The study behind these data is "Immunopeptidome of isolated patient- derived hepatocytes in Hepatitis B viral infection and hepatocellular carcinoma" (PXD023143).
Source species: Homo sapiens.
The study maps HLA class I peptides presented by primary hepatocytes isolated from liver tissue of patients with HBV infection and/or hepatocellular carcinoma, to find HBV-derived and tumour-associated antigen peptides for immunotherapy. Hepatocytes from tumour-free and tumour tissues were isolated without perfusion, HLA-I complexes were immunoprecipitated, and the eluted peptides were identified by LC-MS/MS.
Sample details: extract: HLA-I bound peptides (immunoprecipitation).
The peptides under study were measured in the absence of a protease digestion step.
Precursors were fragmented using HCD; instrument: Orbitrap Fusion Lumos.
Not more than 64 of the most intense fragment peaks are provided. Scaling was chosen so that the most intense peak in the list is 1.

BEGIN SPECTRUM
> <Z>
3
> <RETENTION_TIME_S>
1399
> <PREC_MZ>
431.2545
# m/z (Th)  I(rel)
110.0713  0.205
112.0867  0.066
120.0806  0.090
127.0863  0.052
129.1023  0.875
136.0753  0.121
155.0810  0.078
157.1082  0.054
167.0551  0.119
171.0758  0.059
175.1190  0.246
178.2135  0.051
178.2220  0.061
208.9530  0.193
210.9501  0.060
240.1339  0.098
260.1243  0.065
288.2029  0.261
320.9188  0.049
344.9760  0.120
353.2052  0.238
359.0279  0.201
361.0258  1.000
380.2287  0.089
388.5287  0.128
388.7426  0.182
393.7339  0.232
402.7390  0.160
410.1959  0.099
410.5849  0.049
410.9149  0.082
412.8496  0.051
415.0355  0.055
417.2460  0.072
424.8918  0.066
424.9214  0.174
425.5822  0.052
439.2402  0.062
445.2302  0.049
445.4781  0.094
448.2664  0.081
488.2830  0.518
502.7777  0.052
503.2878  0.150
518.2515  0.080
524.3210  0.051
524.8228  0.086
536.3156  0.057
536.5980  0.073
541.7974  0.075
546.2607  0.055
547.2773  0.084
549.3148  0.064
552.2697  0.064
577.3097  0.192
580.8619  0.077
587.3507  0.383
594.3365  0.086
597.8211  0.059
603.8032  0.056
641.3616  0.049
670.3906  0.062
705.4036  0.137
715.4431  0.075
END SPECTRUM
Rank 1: RYKEKVAELR
Confidence: firm
PTMs: none | Elemental formula: C57H98N18O16 | Precursor mass error: +0.7 ppm | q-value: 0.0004 | From protein: Histone acetyltransferase KAT7 (KAT7, O95251)
Annotated peaks: 112.09: immonium R-NH3, 136.08: immonium Y, 157.11: y1-H2O, 175.12: y1, 288.20: y2, 353.21: b5^2, 393.73: b6-H2O^2, 402.74: b6^2, 417.25: y3, 425.58: precursor-NH3^3, 448.27: b3, 488.28: y4, 502.78: b8^2, 549.31: a4, 577.31: b4, 587.35: y5, 705.40: b5, 715.44: y6